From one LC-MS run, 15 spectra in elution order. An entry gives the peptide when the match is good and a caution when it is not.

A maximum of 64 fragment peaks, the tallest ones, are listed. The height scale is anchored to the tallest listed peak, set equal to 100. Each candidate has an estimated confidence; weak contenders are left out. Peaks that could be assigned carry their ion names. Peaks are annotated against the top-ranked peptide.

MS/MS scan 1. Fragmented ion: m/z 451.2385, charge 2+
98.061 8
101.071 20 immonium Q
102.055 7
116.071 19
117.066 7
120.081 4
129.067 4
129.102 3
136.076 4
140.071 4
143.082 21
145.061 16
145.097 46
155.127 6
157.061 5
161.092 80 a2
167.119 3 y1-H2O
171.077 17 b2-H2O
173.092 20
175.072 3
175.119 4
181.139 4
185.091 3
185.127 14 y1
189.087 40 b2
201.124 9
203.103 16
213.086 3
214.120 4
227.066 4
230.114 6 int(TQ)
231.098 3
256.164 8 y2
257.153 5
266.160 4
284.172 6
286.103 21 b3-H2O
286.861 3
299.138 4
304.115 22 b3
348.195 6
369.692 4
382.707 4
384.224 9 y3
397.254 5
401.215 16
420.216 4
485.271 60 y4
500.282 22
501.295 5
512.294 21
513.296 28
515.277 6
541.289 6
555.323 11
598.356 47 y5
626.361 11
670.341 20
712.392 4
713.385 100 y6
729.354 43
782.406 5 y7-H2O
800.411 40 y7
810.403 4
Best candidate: TSDITQAR(+10)
Certainty: 0.90
Formula: C29[13C]6H62N8[15N]4O15; Precursor mass error: +9.3 ppm; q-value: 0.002

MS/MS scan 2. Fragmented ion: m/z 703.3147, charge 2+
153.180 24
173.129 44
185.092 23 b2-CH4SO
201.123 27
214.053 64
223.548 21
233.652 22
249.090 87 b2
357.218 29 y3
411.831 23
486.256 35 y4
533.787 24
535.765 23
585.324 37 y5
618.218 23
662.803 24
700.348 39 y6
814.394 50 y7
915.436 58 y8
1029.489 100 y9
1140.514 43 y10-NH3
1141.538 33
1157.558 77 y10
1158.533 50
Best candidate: TM(ox)QNTNDVETAR(+10)
Certainty: 0.99
Formula: C47[13C]6H90N14[15N]4O24S; Precursor mass error: -2.2 ppm; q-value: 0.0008

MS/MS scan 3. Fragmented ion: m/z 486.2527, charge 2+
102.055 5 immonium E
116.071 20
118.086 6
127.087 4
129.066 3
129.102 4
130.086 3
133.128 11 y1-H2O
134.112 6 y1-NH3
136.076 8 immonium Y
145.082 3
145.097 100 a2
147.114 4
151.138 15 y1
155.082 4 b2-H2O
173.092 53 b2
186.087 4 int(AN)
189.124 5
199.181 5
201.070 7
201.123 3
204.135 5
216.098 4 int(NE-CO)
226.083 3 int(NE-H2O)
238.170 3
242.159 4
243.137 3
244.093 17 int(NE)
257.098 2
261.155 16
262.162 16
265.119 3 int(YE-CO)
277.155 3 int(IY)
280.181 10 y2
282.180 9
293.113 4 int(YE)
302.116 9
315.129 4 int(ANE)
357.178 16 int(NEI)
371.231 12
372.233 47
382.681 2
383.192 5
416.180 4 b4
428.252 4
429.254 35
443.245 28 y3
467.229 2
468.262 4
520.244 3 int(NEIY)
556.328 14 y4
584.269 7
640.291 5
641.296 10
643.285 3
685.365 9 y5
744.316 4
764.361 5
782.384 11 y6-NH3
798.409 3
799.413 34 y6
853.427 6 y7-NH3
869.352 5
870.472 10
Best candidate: TANEIYEK(+4)
Certainty: 0.99
Formula: C42H62[2H]4N10O16; Precursor mass error: -0.1 ppm; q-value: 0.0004

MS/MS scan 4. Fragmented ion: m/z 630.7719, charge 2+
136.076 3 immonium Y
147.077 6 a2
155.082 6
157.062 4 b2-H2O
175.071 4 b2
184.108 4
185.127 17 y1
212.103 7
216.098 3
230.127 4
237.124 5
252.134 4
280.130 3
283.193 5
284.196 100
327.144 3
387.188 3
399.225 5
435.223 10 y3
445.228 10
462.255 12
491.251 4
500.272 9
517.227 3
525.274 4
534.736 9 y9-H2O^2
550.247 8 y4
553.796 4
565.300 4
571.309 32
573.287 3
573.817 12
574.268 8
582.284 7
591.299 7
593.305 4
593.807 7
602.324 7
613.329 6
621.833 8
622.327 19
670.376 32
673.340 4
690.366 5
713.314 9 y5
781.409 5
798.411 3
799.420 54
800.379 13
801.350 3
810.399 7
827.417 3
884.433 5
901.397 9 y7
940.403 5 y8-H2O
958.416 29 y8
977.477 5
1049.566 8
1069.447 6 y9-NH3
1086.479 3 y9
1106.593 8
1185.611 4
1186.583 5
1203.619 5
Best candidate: SSQGTSYDSYR(+10)
Certainty: 0.99
Formula: C45[13C]6H75N11[15N]4O22; Precursor mass error: -0.1 ppm; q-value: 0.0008

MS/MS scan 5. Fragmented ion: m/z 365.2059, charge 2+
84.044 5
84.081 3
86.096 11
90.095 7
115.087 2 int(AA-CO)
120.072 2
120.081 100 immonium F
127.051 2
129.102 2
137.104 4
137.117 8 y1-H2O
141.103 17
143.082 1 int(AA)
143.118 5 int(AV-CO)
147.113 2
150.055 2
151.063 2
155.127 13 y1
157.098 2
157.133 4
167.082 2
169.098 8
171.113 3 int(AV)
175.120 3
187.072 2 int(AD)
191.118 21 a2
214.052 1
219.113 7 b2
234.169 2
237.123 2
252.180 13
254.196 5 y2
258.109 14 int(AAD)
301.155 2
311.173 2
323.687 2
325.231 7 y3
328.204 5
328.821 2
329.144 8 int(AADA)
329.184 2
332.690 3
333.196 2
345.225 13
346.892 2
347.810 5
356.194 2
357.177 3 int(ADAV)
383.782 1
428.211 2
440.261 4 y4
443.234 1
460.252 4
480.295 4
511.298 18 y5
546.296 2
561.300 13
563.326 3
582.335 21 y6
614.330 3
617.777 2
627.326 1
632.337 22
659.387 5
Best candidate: FAADAVK(+8)
Certainty: 0.99
Formula: C27[13C]6H52N6[15N]2O10; Precursor mass error: +3.3 ppm; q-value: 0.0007

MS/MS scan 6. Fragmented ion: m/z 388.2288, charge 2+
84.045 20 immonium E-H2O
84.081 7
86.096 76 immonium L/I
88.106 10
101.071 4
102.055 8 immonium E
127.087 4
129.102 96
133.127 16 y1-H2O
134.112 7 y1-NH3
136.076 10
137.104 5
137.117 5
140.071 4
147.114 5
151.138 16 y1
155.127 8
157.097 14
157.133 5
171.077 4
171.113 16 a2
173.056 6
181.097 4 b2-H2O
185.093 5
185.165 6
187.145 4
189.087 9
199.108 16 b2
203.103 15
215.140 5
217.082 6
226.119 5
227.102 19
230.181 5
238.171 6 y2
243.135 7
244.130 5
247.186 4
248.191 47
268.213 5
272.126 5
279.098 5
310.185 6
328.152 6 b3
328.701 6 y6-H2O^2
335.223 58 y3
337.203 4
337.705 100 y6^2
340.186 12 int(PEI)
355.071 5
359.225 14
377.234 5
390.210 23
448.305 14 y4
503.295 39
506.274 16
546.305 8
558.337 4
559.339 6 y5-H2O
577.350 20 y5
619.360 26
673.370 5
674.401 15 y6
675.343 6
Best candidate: TPEIPSK(+4)
Certainty: 0.50
Also possible: TPELPSK(+4) - 0.50
The sequence fits with Ile and with Leu.

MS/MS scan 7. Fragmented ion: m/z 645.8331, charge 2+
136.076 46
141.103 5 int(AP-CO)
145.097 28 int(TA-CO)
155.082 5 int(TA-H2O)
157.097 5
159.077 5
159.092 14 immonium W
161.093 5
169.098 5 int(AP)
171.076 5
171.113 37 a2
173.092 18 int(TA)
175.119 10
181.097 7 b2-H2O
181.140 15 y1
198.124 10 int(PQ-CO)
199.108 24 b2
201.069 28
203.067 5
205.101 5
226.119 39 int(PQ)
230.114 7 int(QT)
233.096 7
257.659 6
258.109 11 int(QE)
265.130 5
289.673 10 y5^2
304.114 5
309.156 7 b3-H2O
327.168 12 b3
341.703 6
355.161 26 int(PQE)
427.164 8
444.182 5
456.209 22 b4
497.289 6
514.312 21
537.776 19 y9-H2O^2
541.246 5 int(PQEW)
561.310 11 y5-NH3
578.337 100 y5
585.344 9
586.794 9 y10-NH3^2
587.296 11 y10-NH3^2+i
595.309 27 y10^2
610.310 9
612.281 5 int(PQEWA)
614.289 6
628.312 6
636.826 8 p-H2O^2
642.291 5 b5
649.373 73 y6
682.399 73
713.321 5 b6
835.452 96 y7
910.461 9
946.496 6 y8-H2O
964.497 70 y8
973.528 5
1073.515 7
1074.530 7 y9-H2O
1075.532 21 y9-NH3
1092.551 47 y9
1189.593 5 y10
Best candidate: TPQEWAPQTAR(+6)
Certainty: 0.99
Formula: C50[13C]6H85N17O18; Precursor mass error: +4.4 ppm; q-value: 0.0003

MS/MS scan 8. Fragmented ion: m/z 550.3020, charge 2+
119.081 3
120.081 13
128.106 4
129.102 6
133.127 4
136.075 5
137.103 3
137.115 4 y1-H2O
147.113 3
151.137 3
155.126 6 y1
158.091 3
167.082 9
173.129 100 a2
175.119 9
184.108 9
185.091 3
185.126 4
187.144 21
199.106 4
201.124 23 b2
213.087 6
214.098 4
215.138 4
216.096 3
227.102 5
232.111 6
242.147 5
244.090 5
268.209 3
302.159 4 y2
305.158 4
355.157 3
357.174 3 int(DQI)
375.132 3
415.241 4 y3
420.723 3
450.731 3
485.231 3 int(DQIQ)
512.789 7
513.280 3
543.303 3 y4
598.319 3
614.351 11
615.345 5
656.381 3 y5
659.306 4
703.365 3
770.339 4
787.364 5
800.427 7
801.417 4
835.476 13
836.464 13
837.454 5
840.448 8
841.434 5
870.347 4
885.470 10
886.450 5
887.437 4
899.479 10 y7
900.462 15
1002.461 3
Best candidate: TVDQIQLM(ox)K(+8)
Certainty: 0.70
Also possible: none of these - 0.30

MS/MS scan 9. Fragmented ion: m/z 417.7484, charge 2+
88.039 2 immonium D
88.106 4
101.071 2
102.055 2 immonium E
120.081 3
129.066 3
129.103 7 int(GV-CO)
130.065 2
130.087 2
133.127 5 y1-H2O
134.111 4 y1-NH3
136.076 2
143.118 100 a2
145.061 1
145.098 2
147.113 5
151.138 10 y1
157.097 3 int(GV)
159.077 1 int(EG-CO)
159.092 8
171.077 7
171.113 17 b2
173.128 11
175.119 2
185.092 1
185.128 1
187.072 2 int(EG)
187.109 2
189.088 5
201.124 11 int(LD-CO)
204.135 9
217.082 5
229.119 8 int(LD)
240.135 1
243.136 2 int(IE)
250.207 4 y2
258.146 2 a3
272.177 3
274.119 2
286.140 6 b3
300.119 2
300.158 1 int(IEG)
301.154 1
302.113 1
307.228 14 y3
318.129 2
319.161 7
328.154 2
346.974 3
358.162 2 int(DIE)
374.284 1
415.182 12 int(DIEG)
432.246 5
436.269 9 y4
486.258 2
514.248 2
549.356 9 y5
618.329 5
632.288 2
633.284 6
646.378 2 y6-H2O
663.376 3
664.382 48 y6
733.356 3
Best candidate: GLDIEGVK(+4)
Certainty: 0.99
Formula: C36H59[2H]4N9O13; Precursor mass error: +3.1 ppm; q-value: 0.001

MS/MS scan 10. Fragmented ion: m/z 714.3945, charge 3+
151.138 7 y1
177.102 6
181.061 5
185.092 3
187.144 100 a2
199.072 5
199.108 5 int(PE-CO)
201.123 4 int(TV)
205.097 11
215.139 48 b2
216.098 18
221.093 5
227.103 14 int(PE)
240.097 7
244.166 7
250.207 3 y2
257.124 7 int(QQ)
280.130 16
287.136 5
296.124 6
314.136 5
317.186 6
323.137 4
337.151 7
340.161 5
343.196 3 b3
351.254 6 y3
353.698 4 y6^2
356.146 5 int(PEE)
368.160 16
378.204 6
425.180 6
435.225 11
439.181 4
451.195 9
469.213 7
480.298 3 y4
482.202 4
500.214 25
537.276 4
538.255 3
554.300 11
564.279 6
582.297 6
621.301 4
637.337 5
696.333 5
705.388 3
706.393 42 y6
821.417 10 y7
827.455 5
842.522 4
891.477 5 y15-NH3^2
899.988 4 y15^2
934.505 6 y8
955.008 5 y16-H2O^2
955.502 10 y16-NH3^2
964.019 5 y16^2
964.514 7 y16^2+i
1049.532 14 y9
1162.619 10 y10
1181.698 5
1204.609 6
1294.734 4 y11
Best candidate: TLQQQTFK(+4)IDIDPEETVK(+4)
Certainty: 0.99
Formula: C94H145[2H]8N23O33; Precursor mass error: +5.3 ppm; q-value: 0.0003

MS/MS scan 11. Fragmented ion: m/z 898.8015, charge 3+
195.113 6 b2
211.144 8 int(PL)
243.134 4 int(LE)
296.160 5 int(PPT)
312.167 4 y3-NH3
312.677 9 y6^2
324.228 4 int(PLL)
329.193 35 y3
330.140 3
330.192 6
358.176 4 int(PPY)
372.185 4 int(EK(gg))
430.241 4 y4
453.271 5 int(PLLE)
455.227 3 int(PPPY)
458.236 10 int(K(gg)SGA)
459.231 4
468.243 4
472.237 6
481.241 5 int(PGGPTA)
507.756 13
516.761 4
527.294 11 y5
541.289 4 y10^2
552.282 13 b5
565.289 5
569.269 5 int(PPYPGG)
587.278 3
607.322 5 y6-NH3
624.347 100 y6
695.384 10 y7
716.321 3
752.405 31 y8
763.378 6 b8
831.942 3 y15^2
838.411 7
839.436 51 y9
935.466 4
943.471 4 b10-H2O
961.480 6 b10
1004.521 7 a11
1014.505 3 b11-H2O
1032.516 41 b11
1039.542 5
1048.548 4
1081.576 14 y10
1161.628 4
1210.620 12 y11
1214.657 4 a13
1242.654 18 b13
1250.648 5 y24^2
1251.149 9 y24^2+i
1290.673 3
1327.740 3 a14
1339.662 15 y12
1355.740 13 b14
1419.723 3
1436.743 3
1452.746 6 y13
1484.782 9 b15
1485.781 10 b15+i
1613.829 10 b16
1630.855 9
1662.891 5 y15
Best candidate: PPPPYPGGPTAPLLEEK(gg)SGAPPTPGR
Certainty: 0.99
Formula: C122H188N32O37; Precursor mass error: +0.5 ppm

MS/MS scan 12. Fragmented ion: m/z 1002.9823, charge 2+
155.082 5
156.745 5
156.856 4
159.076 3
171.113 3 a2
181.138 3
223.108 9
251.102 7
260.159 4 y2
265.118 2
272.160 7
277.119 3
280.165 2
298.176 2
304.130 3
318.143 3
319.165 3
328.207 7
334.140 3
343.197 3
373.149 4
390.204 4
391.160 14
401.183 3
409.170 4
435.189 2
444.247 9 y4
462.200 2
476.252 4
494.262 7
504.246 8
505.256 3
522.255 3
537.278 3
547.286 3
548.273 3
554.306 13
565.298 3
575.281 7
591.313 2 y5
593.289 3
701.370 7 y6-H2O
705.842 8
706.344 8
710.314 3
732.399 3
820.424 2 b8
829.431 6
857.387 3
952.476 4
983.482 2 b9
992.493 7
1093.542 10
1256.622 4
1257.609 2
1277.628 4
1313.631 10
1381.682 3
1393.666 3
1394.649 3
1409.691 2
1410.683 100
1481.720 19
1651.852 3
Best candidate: TPQGPPEIYSDTQFPSLQ
Certainty: 0.70
Also possible: none of these - 0.30

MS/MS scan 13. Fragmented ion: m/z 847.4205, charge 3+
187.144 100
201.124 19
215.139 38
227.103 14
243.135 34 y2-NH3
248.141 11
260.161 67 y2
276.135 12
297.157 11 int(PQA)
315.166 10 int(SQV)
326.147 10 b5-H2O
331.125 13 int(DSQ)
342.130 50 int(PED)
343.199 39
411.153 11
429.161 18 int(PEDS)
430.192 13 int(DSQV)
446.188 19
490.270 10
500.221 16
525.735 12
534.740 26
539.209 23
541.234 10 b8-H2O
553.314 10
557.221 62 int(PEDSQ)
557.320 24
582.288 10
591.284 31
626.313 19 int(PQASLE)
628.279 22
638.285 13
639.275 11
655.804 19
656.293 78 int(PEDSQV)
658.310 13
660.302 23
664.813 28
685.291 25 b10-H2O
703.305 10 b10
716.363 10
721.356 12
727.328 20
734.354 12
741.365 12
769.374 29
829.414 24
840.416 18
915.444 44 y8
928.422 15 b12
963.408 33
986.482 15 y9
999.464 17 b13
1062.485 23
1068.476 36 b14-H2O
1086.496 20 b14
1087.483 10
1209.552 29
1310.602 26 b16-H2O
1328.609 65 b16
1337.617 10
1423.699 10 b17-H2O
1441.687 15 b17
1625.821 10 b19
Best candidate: GGAGTGGTGSPQASLEILAPEDSQVLQ
Certainty: 0.90
Formula: C106H174N30O42; Precursor mass error: -0.2 ppm; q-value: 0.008

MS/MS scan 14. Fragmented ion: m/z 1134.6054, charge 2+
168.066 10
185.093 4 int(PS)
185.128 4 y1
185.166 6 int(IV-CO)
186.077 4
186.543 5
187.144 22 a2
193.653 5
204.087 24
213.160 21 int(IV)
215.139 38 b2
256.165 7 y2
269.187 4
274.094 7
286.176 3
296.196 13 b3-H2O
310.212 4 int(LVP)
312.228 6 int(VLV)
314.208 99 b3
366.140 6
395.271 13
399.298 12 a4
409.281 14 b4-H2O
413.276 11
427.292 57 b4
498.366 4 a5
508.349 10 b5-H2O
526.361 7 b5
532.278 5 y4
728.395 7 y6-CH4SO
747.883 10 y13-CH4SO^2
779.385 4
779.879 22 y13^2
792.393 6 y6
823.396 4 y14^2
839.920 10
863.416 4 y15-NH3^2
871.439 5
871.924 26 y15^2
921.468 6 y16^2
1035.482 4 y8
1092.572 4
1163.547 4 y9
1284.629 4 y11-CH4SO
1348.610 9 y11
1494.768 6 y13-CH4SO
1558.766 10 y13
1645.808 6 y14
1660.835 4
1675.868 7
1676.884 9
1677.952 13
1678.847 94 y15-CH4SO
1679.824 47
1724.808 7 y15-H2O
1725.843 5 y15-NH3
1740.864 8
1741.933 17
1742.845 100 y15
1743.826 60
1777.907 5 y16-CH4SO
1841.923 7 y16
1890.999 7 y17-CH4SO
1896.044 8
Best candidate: TIVLVPSPLGQQQDM(ox)IFEAR(+10)
Certainty: 0.99
Formula: C94[13C]6H164N22[15N]4O31S; Precursor mass error: +4.5 ppm; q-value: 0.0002

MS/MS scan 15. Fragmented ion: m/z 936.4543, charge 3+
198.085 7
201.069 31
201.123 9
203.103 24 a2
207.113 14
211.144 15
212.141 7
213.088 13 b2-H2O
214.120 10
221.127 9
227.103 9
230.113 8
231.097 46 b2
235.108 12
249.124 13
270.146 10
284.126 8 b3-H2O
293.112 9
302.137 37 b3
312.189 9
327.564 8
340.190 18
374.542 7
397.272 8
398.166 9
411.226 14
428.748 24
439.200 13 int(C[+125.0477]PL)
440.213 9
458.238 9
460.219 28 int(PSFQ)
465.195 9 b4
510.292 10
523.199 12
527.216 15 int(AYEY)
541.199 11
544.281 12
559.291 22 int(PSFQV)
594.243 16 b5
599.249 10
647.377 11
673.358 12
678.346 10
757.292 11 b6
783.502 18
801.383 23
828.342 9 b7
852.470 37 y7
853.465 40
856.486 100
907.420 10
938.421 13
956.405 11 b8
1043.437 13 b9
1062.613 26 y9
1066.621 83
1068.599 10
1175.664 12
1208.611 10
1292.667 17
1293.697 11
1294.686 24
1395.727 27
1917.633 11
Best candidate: TEAYEYAQSLGAETC[+125.0477]PLPSFQVFK with an M+3 precursor
Certainty: 0.90

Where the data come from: Derived from Homo sapiens. Experimental condition: strain: HAP1; material: cells; dose: 5 µM; time: 4 hours; extract: diGly (ubiquitin remnant) peptide enrichment. Enzymatic digestion was performed using trypsin. Acquisition: HCD on Q Exactive Plus.